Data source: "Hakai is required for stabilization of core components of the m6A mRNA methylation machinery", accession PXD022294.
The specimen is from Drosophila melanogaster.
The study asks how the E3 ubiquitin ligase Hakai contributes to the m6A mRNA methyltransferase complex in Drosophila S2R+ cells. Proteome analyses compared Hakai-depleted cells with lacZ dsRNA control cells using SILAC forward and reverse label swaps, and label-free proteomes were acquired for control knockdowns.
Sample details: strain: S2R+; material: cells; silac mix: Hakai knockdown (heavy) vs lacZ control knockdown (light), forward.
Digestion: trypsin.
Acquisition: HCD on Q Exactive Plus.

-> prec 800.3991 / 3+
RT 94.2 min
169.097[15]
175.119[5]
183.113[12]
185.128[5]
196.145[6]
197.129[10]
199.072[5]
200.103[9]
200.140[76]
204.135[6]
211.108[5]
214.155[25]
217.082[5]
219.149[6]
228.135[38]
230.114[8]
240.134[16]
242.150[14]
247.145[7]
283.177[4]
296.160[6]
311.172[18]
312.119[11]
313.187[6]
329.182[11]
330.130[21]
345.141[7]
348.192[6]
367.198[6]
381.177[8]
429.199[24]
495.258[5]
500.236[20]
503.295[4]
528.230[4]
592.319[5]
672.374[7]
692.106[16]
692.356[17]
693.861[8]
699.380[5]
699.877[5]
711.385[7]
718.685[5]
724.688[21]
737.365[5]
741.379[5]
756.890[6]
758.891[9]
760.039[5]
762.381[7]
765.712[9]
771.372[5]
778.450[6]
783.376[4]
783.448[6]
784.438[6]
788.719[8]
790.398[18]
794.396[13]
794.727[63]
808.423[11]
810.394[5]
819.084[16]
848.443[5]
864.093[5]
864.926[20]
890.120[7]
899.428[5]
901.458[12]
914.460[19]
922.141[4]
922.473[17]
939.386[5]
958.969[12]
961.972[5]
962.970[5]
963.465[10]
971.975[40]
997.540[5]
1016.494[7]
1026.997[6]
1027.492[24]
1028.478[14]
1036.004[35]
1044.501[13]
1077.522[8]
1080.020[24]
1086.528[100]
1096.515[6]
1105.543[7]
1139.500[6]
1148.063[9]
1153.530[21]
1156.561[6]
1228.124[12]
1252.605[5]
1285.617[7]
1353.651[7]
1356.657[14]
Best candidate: NLTQDVSEDKLKEQFEQYGK (prob. 99%)
PTMs: none; Precursor mass error: +4.3 ppm; Intensity explained: 49%; Backbone bonds with an ion: 15 of 19; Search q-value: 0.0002
Fragment assignments: 199.072 is int. SE-H2O, 200.140 is a2, 204.135 is y2, 211.108 is b2-NH3, 217.082 is int. SE, 228.135 is b2, 230.114 is int. TQ, 311.172 is b3-H2O, 329.182 is b3, 345.141 is int. TQD, 367.198 is y3, 495.258 is y4, 699.380 is y11(2+), 699.877 is y11(2+) 13C, 724.688 is y18(3+), 756.890 is y12(2+), 762.381 is y19(3+), 771.372 is y6, 794.396 is precursor-H2O(3+), 794.727 is precursor-NH3(3+), 864.926 is y14(2+), 899.428 is y7, 914.460 is y15(2+), 962.970 is y16-H2O(2+), 963.465 is y16-NH3(2+), 971.975 is y16(2+), 1026.997 is y17-H2O(2+), 1027.492 is y17-NH3(2+), 1028.478 is y8, 1036.004 is y17(2+), 1077.522 is y18-H2O(2+), 1086.528 is y18(2+), 1156.561 is y9